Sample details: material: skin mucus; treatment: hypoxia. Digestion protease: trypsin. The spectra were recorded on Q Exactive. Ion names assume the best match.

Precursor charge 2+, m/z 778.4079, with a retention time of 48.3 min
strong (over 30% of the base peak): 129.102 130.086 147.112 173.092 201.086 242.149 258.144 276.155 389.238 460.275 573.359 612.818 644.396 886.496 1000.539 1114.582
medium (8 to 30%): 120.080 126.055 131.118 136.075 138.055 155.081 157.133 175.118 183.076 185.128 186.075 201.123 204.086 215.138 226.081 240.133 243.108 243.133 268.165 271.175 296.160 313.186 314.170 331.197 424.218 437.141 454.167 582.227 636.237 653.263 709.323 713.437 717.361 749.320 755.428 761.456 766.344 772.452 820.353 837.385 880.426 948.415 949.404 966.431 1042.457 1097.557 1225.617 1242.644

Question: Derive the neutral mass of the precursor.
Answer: 1554.801 Da, calculated as (m/z − 1.00728) × 2.

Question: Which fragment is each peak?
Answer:
  147.112 y1 +K
  276.155 y2 +E
  389.238 y3 +I
  460.275 y4 +A
  573.359 y5 +L
  644.396 y6 +A
  772.452 y7 +Q
  886.496 y8 +N
  1000.539 y9 +N
  1114.582 y10 +N
  1242.644 y11 +Q
  201.086 b2 +EA
  314.170 b3 +L
  129.102 y1-H2O
  130.086 y1-NH3
  258.144 y2-H2O
  755.428 y7-NH3
  1097.557 y10-NH3
  1225.617 y11-NH3
  612.818 y11-H2O++
  183.076 b2-H2O
  296.160 b3-H2O
  424.218 b4-H2O
  766.344 b7-H2O
  966.431 b9-NH3
  173.092 a2
  157.133 internal-AL-CO
  185.128 internal-AL
  215.138 internal-IE-CO
  242.149 internal-LQ
  243.108 internal-QN
  243.133 internal-IE
  313.186 internal-ALQ

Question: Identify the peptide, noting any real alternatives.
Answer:
1. EALQNNNQALAIEK [very high]

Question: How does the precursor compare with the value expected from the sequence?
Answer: Theoretical m/z 778.4074; mass error +0.7 ppm.